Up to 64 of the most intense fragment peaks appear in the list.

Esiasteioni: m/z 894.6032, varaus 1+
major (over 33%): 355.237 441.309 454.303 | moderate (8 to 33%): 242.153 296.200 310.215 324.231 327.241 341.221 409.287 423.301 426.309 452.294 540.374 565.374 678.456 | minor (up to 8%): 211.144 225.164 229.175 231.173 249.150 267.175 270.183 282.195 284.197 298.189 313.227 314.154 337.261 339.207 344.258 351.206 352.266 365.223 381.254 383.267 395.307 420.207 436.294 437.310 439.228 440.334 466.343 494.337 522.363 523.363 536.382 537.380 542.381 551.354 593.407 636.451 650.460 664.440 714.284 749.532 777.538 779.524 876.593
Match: GLALVPILV
Certainty: very strong, 99%
Alternatives: none in contention
PTMs: none | Elemental formula: C44H79N9O10 | Precursor mass error: +1.0 ppm | Share of listed intensity explained: 71% | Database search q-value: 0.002 | Taxon: Homo sapiens
Peak assignments:
211.14 internal-PI
231.17 y2
242.15 b3
284.20 internal-ALV
310.22 internal-LVP
324.23 internal-PIL
327.24 a4
344.26 y3
355.24 b4
381.25 internal-ALVP
423.30 y4-H2O
426.31 a5
436.29 b5-H2O
441.31 y4
454.30 b5
523.36 a6
540.37 y5
551.35 b6
636.45 a7
664.44 b7
749.53 a8
777.54 b8
876.59 prec-H2O

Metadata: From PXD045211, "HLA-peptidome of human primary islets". Organism(s): Homo sapiens. Enzyme field: none; sample not digested. Recorded on timsTOF SCP.